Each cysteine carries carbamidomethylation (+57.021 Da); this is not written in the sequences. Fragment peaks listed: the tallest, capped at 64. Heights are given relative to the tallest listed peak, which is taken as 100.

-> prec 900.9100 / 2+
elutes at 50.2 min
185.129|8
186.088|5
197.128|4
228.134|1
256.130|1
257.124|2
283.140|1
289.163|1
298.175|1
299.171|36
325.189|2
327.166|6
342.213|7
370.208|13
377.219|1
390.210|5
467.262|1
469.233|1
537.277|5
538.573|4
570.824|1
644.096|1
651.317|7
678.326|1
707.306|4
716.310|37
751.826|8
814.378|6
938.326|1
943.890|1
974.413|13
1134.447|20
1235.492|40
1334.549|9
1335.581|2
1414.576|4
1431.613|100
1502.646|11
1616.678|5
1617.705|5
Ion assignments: 185.129 [b2], 186.088 [int. NA], 197.128 [int. PV], 228.134 [int. IN], 283.140 [int. NAP], 289.163 [y2], 298.175 [int. PVT], 299.171 [b3], 342.213 [a4], 370.208 [b4], 390.210 [y3], 467.262 [b5], 537.277 [y4], 651.317 [y5], 707.306 [y11-H2O++], 716.310 [y11++], 751.826 [y12++], 814.378 [y6], 974.413 [y7], 1134.447 [y8], 1235.492 [y9], 1334.549 [y10], 1414.576 [y11-NH3], 1431.613 [y11], 1502.646 [y12], 1616.678 [y13]
First choice: AINAPVTCCYNFTNR [99%]
Chemical formula: C76H117N23O24S2 | Error: -1.6 ppm | Bond coverage: 12 of 14 | Organism: Homo sapiens | Order not shown by the fragments: A1-I2, N14-R15

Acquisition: Source species: Homo sapiens. Fragmented by HCD.